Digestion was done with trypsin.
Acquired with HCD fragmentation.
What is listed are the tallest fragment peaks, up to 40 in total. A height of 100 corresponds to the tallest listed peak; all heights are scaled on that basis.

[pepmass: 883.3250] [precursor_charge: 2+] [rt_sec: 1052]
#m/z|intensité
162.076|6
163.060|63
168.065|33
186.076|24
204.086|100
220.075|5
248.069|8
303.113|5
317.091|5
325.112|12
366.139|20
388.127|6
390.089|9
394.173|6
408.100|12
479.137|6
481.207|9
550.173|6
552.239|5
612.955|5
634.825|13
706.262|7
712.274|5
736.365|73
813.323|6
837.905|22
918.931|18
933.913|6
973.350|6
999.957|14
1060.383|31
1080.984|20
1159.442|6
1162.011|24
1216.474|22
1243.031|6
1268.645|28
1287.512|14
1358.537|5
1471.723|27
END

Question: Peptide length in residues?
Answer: 16 residues.

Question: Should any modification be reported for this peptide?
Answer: Yes: carbamidomethylation on C1, carbamidomethylation on C3, carbamidomethylation on C9, carbamidomethylation on C11 and carbamidomethylation on C15.

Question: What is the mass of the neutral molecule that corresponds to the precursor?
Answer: The expression (m/z − 1.00728) × 2 evaluates to 1764.635 Da.

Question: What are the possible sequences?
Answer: C[+57.0215]SC[+57.0215]AAGVSC[+57.0215]TC[+57.0215]ASSC[+57.0215]K (firm)

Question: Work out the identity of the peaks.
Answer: a2 = 220.075, b2 = 248.069, internal C[+57.0215]AA = 303.113, b3-H2O = 390.089, y3 = 394.173, b3 = 408.100, b4 = 479.137, y4 = 481.207, b5 = 550.173, y5 = 552.239, b7 = 706.262, y6 = 712.274, y7 = 813.323, y8 = 973.350, y9 = 1060.383, y10 = 1159.442, y11 = 1216.474, y12 = 1287.512, y13 = 1358.537

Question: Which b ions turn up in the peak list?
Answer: b2, b3, b4, b5 and b7.